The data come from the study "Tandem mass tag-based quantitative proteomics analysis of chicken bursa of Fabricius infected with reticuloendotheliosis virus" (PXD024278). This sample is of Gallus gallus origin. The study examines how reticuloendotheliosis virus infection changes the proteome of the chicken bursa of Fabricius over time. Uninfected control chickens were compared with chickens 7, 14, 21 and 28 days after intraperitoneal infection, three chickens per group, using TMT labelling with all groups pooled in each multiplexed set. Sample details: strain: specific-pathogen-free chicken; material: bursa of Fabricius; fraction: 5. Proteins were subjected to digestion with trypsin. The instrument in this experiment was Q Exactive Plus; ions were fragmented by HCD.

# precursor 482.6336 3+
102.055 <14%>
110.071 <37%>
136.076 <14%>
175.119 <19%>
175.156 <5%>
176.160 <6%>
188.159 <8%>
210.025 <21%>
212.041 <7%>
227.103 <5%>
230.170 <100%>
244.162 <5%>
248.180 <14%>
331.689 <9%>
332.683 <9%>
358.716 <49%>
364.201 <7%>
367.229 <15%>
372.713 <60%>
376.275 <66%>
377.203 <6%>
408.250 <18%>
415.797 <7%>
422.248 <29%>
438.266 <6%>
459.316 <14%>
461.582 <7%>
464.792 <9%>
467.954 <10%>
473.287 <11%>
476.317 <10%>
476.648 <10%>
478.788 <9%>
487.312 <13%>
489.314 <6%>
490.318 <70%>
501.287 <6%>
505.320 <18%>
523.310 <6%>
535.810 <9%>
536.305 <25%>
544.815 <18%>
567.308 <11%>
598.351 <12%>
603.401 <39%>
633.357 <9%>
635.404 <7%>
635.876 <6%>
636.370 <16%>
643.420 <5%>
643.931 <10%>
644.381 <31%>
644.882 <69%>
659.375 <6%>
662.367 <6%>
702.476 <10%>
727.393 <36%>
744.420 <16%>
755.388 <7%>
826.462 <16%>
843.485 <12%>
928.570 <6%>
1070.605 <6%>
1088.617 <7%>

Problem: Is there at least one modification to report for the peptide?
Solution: Yes. Present: a TMT 6/10/11-plex tag on the N-terminus and a TMT 6/10/11-plex tag on K8.

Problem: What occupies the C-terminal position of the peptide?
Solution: K (lysine).

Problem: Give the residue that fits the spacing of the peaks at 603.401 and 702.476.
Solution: Peak-to-peak difference 99.075; matches valine (V), residue mass 99.068.

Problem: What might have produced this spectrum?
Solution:
- [TMT6plex]-RTQEVINK[TMT6plex] - 0.99

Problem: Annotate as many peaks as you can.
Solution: 102.055: immonium E, 230.170: cleaved tag, 244.162: b2²⁺, 364.201: b4-NH3²⁺, 372.713: b4²⁺, 376.275: y1, 422.248: b5²⁺, 459.316: a2, 473.287: y2-NH3, 478.788: b6²⁺, 487.312: b2, 490.318: y2, 535.810: b7²⁺, 598.351: b3-NH3, 603.401: y3, 702.476: y4, 727.393: b4-NH3, 744.420: b4, 826.462: b5-NH3, 843.485: b5, 1070.605: b7

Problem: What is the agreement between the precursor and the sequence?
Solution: Since the calculated m/z is 482.6329, the error works out to +1.5 ppm.

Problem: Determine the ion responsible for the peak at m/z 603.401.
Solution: The peak at m/z 603.401 is assigned to y3, which represents the last 3 residues (INK), charge 1+.